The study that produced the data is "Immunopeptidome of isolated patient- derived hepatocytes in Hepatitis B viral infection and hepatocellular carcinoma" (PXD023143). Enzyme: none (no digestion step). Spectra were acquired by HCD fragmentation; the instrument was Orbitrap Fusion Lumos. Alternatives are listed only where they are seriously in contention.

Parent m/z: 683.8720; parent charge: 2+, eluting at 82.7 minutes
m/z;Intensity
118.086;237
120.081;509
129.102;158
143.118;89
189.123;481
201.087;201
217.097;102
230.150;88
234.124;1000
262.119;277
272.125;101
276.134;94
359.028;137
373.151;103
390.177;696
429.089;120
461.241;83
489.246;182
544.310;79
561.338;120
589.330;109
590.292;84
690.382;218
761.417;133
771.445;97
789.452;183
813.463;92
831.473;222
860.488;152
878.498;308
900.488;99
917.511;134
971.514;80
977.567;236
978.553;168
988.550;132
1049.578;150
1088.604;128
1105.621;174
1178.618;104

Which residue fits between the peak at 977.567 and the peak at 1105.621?
The two peaks differ by 128.054; this matches glutamine (Q), residue mass 128.059.

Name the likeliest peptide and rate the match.
NFQVTKLFAEAV
Confidence in the match: very high

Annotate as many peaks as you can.
a2+ 234.124
b3+ 390.177
imm F 120.081
y2+ 189.123
y8+ 878.498
b2+ 262.119
y1+ 118.086
y9+ 977.567
b7+ 831.473
internal AE 201.087
b4+ 489.246
y10+ 1105.621
y8-H2O+ 860.488
b9+ 1049.578
y10-NH3+ 1088.604
b10+ 1178.618
b3-NH3+ 373.151
internal AEA 272.125
internal FQ 276.134
b7-H2O+ 813.463
internal TK 230.150
b5+ 590.292
internal LFAE 461.241
y10-H2O++ 544.310